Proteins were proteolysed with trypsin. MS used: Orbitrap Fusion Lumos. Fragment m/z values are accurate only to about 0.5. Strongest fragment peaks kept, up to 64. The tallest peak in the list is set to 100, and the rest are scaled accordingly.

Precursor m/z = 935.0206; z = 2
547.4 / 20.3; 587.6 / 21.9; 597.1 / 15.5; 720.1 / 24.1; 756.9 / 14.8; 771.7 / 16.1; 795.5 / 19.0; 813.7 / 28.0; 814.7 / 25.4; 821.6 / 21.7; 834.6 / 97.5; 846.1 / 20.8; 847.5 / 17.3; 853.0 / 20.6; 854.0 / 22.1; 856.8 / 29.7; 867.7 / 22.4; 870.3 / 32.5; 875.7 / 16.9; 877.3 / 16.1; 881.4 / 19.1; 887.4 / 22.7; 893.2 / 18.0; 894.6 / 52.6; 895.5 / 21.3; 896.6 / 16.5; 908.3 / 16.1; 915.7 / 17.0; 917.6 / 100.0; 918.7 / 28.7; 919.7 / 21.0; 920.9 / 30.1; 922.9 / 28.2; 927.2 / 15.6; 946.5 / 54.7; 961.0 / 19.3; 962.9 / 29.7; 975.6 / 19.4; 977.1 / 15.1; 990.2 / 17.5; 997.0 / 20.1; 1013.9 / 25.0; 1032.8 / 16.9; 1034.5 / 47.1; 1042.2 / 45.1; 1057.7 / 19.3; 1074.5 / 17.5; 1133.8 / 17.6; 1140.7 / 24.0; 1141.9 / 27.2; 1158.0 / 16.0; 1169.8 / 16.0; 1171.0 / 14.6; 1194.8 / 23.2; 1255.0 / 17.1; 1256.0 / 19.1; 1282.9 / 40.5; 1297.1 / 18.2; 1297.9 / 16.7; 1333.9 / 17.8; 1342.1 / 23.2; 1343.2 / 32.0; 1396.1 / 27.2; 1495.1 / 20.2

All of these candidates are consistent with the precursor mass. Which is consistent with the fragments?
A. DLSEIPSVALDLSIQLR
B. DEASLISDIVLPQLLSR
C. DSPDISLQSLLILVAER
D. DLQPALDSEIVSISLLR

C, peptide DSPDISLQSLLILVAER. b and y ions matched in the spectrum: 2 for A, 2 for B, 12 for C and 2 for D.

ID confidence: very strong
Fragment annotation: [(587.6, "y5"), (813.7, "y7"), (1013.9, "y9"), (1141.9, "y10"), (1255.0, "y11"), (1342.1, "y12"), (856.8, "b8"), (1169.8, "b11"), (1282.9, "b12"), (1396.1, "b13"), (1495.1, "b14"), (1171.0, "b11 13C")]